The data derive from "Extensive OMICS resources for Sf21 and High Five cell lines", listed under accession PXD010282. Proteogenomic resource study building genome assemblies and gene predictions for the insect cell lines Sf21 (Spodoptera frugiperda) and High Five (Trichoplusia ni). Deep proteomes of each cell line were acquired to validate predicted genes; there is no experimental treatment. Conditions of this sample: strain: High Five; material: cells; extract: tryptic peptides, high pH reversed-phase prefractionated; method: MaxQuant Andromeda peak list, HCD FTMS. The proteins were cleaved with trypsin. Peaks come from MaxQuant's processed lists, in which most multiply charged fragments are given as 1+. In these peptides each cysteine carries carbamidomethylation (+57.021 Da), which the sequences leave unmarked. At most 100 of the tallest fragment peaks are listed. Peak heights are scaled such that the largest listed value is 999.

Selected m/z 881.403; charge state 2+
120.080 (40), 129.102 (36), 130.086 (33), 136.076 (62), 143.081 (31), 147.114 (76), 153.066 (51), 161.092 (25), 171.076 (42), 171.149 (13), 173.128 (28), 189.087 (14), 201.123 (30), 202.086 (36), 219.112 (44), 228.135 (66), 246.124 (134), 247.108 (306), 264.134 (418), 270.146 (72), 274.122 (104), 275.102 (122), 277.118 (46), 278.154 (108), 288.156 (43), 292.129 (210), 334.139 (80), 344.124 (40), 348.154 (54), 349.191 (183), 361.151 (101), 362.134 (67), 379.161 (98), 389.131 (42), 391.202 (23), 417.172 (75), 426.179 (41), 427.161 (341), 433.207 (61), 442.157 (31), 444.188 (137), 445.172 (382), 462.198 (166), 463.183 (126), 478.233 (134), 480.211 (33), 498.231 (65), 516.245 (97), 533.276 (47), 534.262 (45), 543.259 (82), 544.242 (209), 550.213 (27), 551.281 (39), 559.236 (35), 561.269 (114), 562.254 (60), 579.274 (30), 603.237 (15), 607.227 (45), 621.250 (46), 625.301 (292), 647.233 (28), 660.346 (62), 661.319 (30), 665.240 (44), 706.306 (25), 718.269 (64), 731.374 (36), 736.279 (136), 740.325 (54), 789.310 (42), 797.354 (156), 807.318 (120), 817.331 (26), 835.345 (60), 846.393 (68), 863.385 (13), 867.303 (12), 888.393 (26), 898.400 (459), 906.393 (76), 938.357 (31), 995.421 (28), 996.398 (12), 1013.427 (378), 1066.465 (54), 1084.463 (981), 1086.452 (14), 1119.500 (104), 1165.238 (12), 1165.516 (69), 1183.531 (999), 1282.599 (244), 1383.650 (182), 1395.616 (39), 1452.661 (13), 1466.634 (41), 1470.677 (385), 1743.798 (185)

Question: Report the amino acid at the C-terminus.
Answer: The residue is lysine (K).

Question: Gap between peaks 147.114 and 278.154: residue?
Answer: Subtraction gives 131.040, which matches the residue mass of methionine (M) (131.040).

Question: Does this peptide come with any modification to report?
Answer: No.

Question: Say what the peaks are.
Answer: 147.114 [y1]; 278.154 [y2]; 349.191 [y3]; 478.233 [y4]; 625.301 [y5]; 740.325 [y6]; 797.354 [y7]; 898.400 [y8]; 1013.427 [y9]; 1084.463 [y10]; 1183.531 [y11]; 1282.599 [y12]; 1383.650 [y13]; 1470.677 [y14]; 292.129 [b2]; 379.161 [b3]; 480.211 [b4]; 579.274 [b5]; 129.102 [y1-H2O]; 130.086 [y1-NH3]; 995.421 [y9-H2O]; 996.398 [y9-NH3]; 1165.516 [y11-H2O]; 1452.661 [y14-H2O]; 274.122 [b2-H2O]; 275.102 [b2-NH3]; 361.151 [b3-H2O]; 362.134 [b3-NH3]; 462.198 [b4-H2O]; 463.183 [b4-NH3]; 561.269 [b5-H2O]; 562.254 [b5-NH3]; 661.319 [b6-NH3]; 731.374 [b7-H2O]; 846.393 [b8-H2O]; 1119.500 [b11-H2O]; 1395.616 [b13-H2O]; 1466.634 [b14-H2O]; 264.134 [a2]; 551.281 [a5]; 161.092 [ST-CO internal]; 171.076 [ST-H2O internal]; 173.128 [TV-CO internal]; 189.087 [ST internal]; 201.123 [TV internal]; 270.146 [STV-H2O internal]; 277.118 [FE internal]; 288.156 [STV internal]; 348.154 [FEA internal]; 389.131 [DTGD internal]; 120.080 [immonium F]; 136.076 [immonium Y]

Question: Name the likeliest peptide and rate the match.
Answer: QYSTVVADTGDFEAMK - 99%

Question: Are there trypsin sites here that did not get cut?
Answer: Missed sites: 0.

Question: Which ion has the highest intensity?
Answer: m/z 1183.531 corresponds to y11, i.e. the last 11 residues (VADTGDFEAMK), charge 1+.

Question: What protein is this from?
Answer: Transaldolase (LOC113508324, A0A7E5X3X2, Trichoplusia ni), residues 20 to 35.

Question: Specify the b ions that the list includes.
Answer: b2, b3, b4 and b5.